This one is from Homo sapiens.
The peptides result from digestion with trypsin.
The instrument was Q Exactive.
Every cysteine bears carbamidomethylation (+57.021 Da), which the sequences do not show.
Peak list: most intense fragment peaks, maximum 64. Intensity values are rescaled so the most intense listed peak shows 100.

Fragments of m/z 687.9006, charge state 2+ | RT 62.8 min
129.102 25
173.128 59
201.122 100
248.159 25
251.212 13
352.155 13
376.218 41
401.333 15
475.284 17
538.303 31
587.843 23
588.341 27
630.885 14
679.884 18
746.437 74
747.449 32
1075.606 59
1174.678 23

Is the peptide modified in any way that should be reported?
Reportable modification: yes; a diglycine remnant of ubiquitin on K5.

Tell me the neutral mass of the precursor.
Applying (m/z − 1.00728) × 2 yields 1373.787 Da.

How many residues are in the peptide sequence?
It contains 12 residues.

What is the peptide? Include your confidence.
1) SLVSK[+114.0429]GTLVQTK (99%)

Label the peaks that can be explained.
248.159 y_2
376.218 y_3
475.284 y_4
746.437 y_7
1075.606 y_9
538.303 y_9 2+
1174.678 y_10
587.843 y_10 2+
201.122 b_2
129.102 y_1-H2O
173.128 a_2
588.341 y_10 2+ isotope